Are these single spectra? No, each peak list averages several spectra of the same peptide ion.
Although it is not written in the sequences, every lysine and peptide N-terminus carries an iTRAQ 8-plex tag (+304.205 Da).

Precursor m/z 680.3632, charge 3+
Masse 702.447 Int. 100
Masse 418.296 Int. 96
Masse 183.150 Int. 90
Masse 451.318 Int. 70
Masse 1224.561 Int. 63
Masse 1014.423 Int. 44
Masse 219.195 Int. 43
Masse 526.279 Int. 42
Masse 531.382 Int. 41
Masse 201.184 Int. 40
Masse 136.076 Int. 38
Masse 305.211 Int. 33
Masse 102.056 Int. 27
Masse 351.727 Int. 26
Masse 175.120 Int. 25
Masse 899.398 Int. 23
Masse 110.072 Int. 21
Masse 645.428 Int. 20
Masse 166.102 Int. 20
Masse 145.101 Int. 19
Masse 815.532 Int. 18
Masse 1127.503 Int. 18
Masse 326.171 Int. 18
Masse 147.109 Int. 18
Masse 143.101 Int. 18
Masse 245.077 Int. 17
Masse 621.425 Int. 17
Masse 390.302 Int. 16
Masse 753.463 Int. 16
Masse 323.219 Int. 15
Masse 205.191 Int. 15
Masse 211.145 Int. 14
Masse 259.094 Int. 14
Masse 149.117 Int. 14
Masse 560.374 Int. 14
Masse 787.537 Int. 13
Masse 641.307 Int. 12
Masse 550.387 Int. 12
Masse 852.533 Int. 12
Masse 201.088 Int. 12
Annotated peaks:
y1 +R: 175.120
y4 +FFG: 526.279
y5 +D: 641.307
y7 +EE: 899.398
y8 +D: 1014.423
y9 +I: 1127.503
y10 +P: 1224.561
b1 +L: 418.296
b2 +L: 531.382
b3 +N: 645.428
b4 +G: 702.447
b5 +I: 815.532
a1: 390.302
a5: 787.537
int(IP-CO): 183.150
int(IP): 211.145
int(DE): 245.077
int(EE): 259.094
int(PID): 326.171
imm(E): 102.056
whole tag: 305.211
Peptide: LLNGIPIDEEDFFGR
Conf.: confident, 99%
Modifications: only the fixed ones
Molecular formula: C86[13C]7H143N22[15N]O28
Calculated monoisotopic mass: 2038.0678 Da
Intensity explained: 63%
Backbone bonds with an ion: 11 of 14
Organism: Escherichia coli

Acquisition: Source species: Escherichia coli. Frag. method: HCD.